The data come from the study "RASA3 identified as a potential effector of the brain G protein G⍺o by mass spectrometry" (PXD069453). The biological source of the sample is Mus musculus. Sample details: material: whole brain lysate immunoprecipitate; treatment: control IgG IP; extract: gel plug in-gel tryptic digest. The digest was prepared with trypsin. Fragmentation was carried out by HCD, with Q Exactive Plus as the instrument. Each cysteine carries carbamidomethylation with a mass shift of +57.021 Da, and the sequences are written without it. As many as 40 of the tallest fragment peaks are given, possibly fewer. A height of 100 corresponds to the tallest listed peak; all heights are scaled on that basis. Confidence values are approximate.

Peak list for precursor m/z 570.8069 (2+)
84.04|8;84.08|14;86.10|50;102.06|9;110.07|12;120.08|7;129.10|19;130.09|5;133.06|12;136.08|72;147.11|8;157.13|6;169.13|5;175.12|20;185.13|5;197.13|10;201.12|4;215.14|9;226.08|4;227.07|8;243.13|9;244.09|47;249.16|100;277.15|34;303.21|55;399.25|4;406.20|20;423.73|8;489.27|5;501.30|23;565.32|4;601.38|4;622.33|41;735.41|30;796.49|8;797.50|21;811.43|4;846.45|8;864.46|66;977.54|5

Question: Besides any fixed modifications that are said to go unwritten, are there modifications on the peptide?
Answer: None.

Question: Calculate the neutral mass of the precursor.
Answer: 1139.599 Da. Working: subtract the proton mass 1.00728 from the m/z, then multiply by 2.

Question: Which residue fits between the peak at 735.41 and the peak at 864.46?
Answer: Observed difference: 129.05. Matching residue: glutamate (E). Residue mass: 129.04.

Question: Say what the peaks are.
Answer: 84.04: immonium E-H2O, 84.08: immonium K-NH3, 86.10: immonium L/I, 102.06: immonium E, 120.08: immonium F, 136.08: immonium Y, 175.12: y1, 215.14: int IE-CO, 243.13: int IE, 249.16: a2, 277.15: b2, 303.21: y2, 406.20: b3, 423.73: y7-H2O^2, 489.27: y8^2, 622.33: y5, 735.41: y6, 846.45: y7-H2O, 864.46: y7, 977.54: y8

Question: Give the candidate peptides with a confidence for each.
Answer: YIEIGFDKR
P(correct): 99%

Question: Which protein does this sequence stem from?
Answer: Unconventional myosin-Va (Myo5a, Q99104), residues 223 to 231.

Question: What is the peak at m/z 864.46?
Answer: Ion: y7. m/z: 864.46. Corresponds to the last 7 residues (EIGFDKR), charge 1+.